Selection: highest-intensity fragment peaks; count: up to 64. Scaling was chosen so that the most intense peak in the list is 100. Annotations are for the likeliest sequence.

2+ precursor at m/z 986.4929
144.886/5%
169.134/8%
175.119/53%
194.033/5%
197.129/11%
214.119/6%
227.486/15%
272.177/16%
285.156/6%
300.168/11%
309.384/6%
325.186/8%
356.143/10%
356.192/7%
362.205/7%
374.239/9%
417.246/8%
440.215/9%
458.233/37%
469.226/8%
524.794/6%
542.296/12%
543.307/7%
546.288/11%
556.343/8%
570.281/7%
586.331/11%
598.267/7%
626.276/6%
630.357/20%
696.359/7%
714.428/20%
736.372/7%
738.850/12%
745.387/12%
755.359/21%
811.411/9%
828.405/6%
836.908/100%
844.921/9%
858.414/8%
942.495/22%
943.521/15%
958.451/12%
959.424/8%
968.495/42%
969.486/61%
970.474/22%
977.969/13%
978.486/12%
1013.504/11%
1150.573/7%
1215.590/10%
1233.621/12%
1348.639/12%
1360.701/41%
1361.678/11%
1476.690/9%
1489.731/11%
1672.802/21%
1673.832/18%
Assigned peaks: 175.119 [y1]; 458.233 [y4]; 586.331 [y5]; 714.428 [y6]; 1233.621 [y11]; 1348.639 [y12]; 1476.690 [y13]; 738.850 [y13++]; 1672.802 [y15]; 836.908 [y15++]; 300.168 [b2]; 1215.590 [y11-H2O]; 828.405 [y15-NH3++]; 272.177 [a2]; 977.969 [precursor-NH3++]; 325.186 [internal PVQ]; 440.215 [internal PVQD]
Likeliest peptide: WLPVQDSSTEDKKPGER
P(correct): 99%
Runners-up: none
PTMs: none; Intensity explained: 39%; Bond coverage: 8 of 16; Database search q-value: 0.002

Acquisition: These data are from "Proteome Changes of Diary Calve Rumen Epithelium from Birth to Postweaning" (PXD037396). Sample source (organism): Bos taurus. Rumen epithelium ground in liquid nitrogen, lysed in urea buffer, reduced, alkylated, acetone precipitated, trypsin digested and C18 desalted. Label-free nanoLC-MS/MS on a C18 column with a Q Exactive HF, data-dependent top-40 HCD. Experimental condition: strain: Holstein; material: rumen epithelium. Enzymatic digestion was performed using trypsin. Fragment spectra were generated by HCD and measured on Q Exactive HF.